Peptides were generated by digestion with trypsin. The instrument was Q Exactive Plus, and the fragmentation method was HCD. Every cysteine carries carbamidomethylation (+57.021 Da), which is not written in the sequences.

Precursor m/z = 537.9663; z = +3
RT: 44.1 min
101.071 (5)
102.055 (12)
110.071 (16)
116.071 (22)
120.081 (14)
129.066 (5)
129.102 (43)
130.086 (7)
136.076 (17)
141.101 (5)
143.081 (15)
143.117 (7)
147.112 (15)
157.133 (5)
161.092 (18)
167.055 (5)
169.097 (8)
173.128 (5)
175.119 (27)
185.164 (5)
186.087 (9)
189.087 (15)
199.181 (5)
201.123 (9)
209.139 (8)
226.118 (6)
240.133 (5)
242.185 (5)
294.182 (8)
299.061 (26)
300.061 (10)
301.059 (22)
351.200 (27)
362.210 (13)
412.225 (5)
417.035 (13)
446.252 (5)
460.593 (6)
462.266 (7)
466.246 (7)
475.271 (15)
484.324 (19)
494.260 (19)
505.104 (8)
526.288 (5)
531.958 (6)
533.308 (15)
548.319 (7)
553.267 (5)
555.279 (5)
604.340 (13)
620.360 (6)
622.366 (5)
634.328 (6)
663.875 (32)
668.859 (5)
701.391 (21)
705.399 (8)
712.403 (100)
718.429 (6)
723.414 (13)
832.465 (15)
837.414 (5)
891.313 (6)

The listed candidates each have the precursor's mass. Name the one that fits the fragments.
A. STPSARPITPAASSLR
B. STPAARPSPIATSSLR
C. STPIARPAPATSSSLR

Answer: A

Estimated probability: 0.99
Annotated peaks:
175.12: y1
462.27: y4
533.31: y5
604.34: y6
701.39: y7
351.20: y7^2+
620.36: y12^2+
663.88: y13^2+
712.40: y14^2+
475.27: y14^3+
189.09: b2
161.09: a2
531.96: precursor-H2O^3+
240.13: int(PAA)
622.37: int(PSARPI)